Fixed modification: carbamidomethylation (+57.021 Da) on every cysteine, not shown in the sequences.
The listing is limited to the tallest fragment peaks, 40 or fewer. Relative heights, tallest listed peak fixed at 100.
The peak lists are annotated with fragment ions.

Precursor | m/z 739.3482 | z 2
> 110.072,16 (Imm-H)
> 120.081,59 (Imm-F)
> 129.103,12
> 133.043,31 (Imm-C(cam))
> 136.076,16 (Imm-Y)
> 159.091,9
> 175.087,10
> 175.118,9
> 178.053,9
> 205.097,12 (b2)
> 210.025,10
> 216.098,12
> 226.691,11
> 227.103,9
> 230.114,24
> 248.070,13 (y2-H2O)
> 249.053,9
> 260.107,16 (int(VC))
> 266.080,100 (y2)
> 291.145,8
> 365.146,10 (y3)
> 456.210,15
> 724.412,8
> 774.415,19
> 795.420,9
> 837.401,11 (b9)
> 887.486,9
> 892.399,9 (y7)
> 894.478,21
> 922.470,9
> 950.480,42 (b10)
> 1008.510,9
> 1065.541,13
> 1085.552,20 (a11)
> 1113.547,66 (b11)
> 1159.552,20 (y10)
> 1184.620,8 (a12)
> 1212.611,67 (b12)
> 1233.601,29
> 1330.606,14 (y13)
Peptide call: FGGGPAVNHLYVCS
Probability correct: 99%
Next best: none
Mods: only the fixed ones; Elemental formula: C66H96N18O19S; Error: -0.1 ppm; Cleavages seen: 8 of 13; Measured neutral mass: 1476.682 Da

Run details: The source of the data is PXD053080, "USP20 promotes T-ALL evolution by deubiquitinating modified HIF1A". Sample origin: Homo sapiens. Sample conditions: material: cell lysate immunoprecipitate; genotype: USP20-Flag overexpression; treatment: anti-Flag (USP20-Flag) pull-down. Digest: trypsin. Run on Orbitrap Exploris 480. Fragment m/z values are singly charged equivalents where a charge could be assigned, and as recorded otherwise.